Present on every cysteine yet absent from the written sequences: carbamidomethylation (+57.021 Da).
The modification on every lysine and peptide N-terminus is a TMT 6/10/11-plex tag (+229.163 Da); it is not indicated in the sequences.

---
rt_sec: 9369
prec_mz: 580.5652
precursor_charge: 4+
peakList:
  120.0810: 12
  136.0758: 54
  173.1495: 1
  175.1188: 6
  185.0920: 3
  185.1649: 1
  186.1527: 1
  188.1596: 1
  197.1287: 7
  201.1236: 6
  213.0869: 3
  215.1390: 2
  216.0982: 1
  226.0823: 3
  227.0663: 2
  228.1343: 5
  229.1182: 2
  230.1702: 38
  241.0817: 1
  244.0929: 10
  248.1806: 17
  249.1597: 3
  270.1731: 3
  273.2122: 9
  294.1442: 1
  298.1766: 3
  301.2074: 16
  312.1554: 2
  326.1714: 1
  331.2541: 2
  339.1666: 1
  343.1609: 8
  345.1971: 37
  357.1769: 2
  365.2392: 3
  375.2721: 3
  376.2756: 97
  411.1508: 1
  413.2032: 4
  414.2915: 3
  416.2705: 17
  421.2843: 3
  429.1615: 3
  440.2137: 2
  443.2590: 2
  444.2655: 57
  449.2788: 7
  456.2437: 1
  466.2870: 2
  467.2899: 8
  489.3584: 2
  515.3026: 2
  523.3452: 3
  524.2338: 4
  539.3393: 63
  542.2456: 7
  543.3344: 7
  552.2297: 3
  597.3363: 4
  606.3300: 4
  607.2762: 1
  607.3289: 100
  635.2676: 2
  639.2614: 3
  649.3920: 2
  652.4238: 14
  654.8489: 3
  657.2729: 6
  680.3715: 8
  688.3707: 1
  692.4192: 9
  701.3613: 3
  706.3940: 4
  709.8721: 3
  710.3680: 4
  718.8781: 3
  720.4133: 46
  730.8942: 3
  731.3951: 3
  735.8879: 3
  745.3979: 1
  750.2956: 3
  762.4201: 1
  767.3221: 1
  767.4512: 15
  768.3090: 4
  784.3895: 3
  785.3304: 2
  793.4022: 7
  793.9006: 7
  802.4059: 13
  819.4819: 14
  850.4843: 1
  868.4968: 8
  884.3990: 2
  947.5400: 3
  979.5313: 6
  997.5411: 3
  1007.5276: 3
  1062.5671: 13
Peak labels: y_1 376.2756, y_2 539.3393, y_2++ 270.1731, y_3 652.4238, y_4 767.4512, y_5 868.4968, y_6 997.5411, b_1 345.1971, b_2 444.2655, b_3 607.3289, b_4 720.4133, b_5 819.4819, b_6 947.5400, b_7 1062.5671, y_5-H2O 850.4843, y_6-H2O 979.5313, a_2 416.2705, a_4 692.4192, DL-CO internal 201.1236, QD-CO internal 216.0982, VQ internal 228.1343, DL internal 229.1182, QD internal 244.0929, VQD internal 343.1609, QDL internal 357.1769, IVQD internal 456.2437, imm Y 136.0758, intact tag 230.1702
Putative IDs:
* DVYIVQDLM[+15.9949]ETDLYK, probability 0.90
PTMs: oxidation on M9
Elemental formula: C99[13C]8H169N19[15N]2O33S
Monoisotopic mass: 2318.2121 Da
Error: +8.4 ppm
Explained intensity: 69%
Cleavages seen: 13 of 14
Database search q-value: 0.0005
Measured neutral mass: 2318.232 Da

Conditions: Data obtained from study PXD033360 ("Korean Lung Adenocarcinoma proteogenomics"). This one is from Homo sapiens. Experimental condition: material: lung tissue; clinical group: never-smoker lung adenocarcinoma without EGFR or ALK alteration; extract: tryptic peptides, high-pH reversed-phase fraction, global proteome; fraction: 9. The protein sample was treated with trypsin for digestion. Instrument: Q Exactive (fragmentation by HCD).